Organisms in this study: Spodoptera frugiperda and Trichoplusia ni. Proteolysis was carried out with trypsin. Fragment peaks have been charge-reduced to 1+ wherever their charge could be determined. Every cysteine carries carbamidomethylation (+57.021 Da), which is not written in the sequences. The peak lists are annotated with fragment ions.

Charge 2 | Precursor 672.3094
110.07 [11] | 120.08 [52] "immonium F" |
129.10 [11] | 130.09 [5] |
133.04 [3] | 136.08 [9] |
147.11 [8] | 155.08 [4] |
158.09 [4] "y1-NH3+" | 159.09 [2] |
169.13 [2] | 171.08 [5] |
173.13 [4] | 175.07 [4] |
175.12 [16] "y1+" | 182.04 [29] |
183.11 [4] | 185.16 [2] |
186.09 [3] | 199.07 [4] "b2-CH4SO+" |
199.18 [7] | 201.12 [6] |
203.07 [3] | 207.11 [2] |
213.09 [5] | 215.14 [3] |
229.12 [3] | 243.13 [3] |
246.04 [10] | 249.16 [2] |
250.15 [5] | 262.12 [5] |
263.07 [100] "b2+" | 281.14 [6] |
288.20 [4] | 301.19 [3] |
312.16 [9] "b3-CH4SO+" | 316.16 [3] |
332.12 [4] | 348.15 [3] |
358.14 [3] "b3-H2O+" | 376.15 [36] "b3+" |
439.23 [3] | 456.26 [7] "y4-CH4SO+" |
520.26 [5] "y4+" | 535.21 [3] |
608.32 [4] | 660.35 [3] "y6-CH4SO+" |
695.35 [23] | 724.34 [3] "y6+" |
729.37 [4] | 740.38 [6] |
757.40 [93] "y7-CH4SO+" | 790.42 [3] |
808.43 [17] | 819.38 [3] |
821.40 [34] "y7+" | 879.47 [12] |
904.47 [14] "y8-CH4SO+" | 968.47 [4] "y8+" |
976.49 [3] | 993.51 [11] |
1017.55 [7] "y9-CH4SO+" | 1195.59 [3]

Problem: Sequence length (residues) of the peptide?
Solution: A total of 11 residues.

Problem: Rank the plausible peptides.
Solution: DM[+15.9949]LFPGFPTM[+15.9949]R (confidence 0.99)

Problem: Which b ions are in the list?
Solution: b2 and b3.

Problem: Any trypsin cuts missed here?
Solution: Missed sites: 0.

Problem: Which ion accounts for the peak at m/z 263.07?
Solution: Identity of m/z 263.07: b2+ - the first 2 residues (DM), charge 1+.

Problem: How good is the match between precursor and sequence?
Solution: The expected m/z is 672.3098, making the error -0.5 ppm.